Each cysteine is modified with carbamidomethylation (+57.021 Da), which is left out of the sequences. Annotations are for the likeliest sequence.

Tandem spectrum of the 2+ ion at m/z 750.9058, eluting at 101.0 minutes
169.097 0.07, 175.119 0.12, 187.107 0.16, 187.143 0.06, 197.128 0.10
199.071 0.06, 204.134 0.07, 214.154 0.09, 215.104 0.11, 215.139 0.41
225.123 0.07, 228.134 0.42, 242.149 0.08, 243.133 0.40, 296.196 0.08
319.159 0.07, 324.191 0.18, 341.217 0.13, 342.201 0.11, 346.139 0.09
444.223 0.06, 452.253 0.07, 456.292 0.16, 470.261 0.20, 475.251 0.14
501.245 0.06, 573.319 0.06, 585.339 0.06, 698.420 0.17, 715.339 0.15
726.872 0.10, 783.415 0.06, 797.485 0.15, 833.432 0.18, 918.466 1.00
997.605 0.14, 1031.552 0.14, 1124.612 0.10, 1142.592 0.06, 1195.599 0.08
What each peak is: y9 (918.466) | int(VQ) (228.134) | a2 (215.139) | b2 (243.133) | b4 (470.261) | b3-18 (324.191) | y2-17 (187.107) | y10 (1031.552) | y5 (475.251) | int(IVQ) (341.217) | b3 (342.201) | int(QI-28) (214.154) | int(QI) (242.149) | b2-18 (225.123) | y2 (204.134) | y3 (319.159) | b4-18 (452.253) | int(PA) (169.097) | int(PAFQ) (444.223) | int(PAFQG) (501.245) | y11-17 (1142.592)
Assignment: EIVQIPAFQGVDGK
Conf.: very strong
Alternative assignments: none
Elemental formula: C68H109N17O21 | Precursor mass error: -0.9 ppm | Bond coverage: 7 of 13 | Source protein: PpiC domain-containing protein (SPO2145, Q5LRI3) | Protein's organism: Ruegeria pomeroyi | Neutral mass: 1499.797 Da
Probable second peptide in the scan: DVESASLVIEPLAR (2+, m/z 749.91): y1 (175.119) | b2 (215.104) | y4 (456.292) | y6 (698.420) | y7 (797.485) | y9 (997.605)

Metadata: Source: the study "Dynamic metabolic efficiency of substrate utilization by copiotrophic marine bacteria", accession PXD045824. Species in the dataset: Alteromonas macleodii and Ruegeria pomeroyi DSS-3. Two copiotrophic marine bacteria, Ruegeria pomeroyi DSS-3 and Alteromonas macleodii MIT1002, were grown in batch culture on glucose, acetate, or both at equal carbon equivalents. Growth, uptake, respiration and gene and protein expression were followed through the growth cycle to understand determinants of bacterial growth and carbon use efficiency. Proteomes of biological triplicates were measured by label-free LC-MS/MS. Recorded for this sample: strain: DSS-3; material: cells; medium: acetate. The proteins underwent trypsin digestion. Spectra were acquired on Orbitrap Fusion.